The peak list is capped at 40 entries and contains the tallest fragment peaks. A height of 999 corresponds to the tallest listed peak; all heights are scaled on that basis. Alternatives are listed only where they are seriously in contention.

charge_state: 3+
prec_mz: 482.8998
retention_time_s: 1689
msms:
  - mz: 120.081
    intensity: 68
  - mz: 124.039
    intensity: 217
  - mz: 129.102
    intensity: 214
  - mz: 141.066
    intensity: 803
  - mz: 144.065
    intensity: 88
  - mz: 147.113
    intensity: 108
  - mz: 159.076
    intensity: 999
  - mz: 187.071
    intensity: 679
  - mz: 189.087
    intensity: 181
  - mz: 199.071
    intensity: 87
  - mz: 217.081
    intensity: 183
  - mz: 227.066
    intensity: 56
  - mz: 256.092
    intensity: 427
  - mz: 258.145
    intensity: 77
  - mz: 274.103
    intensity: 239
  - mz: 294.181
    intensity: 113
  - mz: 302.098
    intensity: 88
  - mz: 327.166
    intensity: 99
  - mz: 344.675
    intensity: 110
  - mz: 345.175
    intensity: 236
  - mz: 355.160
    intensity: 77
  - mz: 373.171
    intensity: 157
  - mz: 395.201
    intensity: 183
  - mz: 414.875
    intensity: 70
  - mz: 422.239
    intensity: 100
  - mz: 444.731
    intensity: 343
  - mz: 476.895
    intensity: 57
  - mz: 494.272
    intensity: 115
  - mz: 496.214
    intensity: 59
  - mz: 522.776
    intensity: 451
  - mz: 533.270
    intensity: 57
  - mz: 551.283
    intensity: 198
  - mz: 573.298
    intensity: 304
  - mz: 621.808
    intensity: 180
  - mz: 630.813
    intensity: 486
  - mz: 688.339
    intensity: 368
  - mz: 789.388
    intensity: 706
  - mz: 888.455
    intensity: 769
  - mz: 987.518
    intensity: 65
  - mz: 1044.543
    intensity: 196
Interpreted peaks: 120.081 [immonium F] | 129.102 [y1-H2O+] | 147.113 [y1+] | 159.076 [a2+] | 187.071 [b2+] | 189.087 [internal DT-CO] | 199.071 [internal DT-H2O] | 217.081 [internal DT] | 258.145 [internal TGV] | 274.103 [a3+] | 294.181 [y2+] | 302.098 [b3+] | 344.675 [y5++] | 373.171 [internal DTGV] | 395.201 [y6++] | 422.239 [y3+] | 444.731 [y7++] | 476.895 [prec-H2O+++] | 496.214 [internal THEQ] | 522.776 [y9++] | 533.270 [y4-H2O+] | 551.283 [y4+] | 573.298 [y10++] | 621.808 [y11-H2O++] | 630.813 [y11++] | 688.339 [y5+] | 789.388 [y6+] | 888.455 [y7+] | 987.518 [y8+] | 1044.543 [y9+]
Rank 1: GEDTGVVTHEQFK (0.99)
Modifications: none | Elemental formula: C62H95N17O23 | Mass error: -0.8 ppm | Share of listed intensity explained: 78% | Bonds covered: 11 of 12 | Source protein: Serine/threonine-protein kinase PAK 6 (PAK6, Q9NQU5) | Location: 379-391 | Precursor neutral mass: 1445.678 Da | Order taken from the database: G1-E2

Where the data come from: Species sampled: Homo sapiens. The technique used to fragment the peptides was HCD.